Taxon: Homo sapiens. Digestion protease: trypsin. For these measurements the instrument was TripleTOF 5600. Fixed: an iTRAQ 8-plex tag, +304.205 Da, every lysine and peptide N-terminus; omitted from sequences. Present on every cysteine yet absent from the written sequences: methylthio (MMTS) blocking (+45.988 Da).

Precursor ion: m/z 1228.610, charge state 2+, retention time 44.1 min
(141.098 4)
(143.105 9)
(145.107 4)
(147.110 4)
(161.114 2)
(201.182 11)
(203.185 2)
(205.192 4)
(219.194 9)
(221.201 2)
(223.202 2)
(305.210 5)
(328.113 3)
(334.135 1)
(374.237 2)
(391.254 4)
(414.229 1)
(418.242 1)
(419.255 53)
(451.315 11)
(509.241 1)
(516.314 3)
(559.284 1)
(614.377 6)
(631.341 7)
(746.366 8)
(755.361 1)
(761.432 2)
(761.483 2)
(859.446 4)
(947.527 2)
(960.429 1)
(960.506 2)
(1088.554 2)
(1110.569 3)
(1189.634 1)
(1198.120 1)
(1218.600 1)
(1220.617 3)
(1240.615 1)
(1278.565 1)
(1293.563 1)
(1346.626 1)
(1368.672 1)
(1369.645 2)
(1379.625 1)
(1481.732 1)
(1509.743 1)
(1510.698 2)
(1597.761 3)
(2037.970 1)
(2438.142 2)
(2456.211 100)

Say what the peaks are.
internal-PDD at 328.11 | a_1+ at 391.25 | b_1+ at 419.26 | y_1+ at 451.32 | b_2+ at 516.31 | y_2+ at 614.38 | b_3+ at 631.34 | b_4+ at 746.37 | b_5+ at 859.45 | y_5+ at 947.53 | b_6+ at 960.51 | b_7+ at 1088.55 | y_6+ at 1110.57 | b_9+ at 1346.63 | y_8+ at 1368.67 | y_10+ at 1597.76 | y_14+ at 2037.97 | prec+ at 2456.21

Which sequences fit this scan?
NPDDITQEEYGEFYK (high)

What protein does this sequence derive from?
Heat shock protein HSP 90-beta (HSP90AB1, P08238), residues 292 to 306.

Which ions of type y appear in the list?
y1, y2, y5, y6, y8, y10 and y14.

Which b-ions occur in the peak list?
b1, b2, b3, b4, b5, b6, b7 and b9.

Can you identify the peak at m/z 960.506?
It is b_6+ at m/z 960.506: the first 6 residues (NPDDIT), charge 1+.